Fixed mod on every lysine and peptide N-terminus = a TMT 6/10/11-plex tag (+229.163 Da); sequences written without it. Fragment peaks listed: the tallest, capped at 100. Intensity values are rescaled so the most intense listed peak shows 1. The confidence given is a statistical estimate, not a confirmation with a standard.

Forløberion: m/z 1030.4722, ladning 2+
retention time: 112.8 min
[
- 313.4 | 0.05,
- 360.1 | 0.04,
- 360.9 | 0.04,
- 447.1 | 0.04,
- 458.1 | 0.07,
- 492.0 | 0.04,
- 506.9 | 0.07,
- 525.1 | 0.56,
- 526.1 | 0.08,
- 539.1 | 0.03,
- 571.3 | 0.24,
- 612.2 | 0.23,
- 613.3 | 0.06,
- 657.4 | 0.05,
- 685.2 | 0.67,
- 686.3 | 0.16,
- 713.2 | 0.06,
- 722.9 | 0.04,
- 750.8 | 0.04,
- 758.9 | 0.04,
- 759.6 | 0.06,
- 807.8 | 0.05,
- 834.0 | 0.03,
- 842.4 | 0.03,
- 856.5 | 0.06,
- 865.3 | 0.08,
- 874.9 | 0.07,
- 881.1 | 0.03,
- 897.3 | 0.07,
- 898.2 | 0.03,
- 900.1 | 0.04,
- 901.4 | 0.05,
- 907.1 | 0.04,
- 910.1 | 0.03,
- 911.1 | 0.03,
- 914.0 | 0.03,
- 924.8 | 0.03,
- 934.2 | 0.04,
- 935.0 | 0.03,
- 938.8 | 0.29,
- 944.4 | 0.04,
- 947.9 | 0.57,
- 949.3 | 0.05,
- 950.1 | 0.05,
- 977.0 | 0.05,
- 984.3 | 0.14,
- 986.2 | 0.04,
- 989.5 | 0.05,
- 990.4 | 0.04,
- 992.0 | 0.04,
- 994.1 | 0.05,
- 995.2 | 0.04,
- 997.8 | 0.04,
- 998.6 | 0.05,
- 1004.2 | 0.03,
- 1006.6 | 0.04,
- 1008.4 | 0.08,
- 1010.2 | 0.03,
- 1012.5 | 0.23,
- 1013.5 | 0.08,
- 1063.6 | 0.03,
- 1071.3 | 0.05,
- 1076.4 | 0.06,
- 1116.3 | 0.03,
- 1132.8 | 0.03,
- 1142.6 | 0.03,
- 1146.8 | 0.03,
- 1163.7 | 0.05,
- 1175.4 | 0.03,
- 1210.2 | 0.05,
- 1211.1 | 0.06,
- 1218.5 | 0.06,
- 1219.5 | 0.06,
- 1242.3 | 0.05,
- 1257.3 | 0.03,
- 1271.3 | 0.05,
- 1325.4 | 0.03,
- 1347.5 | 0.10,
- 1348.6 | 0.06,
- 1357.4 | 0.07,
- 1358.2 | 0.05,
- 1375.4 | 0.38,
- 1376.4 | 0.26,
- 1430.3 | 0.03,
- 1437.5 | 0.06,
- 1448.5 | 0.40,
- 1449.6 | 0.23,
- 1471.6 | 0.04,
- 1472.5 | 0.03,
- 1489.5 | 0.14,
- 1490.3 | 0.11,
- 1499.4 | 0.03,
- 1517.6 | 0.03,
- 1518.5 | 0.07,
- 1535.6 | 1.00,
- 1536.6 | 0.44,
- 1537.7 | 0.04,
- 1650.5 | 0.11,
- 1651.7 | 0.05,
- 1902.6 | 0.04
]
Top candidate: DILNPDSSM(ox)ETSPDFF (0.99)
PTMs: oxidation on M9
Theoretical neutral mass: 2058.9295 Da
Error: +0.2 ppm
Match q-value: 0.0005
Source protein: Gamma-interferon-inducible protein 16 (IFI16, Q16666)
Location: 769-784
Taxon: Homo sapiens
Termini: one end was not made by the enzyme
Residues the ladder does not order: D1-I2, P5-D6, S8-M9, P13-F16
Explained peaks: 458.1 b(2) | 525.1 y(4) | 526.1 y(4) M+1 | 571.3 b(3) | 612.2 y(5) | 613.3 y(5) M+1 | 657.4 a(4) | 685.2 b(4) | 686.3 b(4) M+1 | 713.2 y(6) | 897.3 b(6) | 898.2 b(6) M+1 | 984.3 b(7) | 1076.4 y(9) | 1218.5 b(9) | 1347.5 b(10) | 1348.6 b(10) M+1 | 1357.4 y(12)-H2O | 1358.2 y(12)-H2O M+1 | 1375.4 y(12) | 1376.4 y(12) M+1 | 1448.5 b(11) | 1449.6 b(11) M+1 | 1489.5 y(13) | 1490.3 y(13) M+1 | 1517.6 b(12)-H2O | 1535.6 b(12) | 1536.6 b(12) M+1

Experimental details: Source species: Homo sapiens. Conditions of this sample: strain: WM3918; material: melanoma cells; genotype: CRKL overexpression; extract: anti-V5 immunoprecipitation; multiplexed groups: V5-tagged CRKL bait (6 replicates) and untagged CRKL control (5 replicates). Digestion enzyme: trypsin. Mass spectrometer Orbitrap Fusion Lumos, fragmentation CID. Fragments were measured at unit resolution, so match them within 0.5 m/z.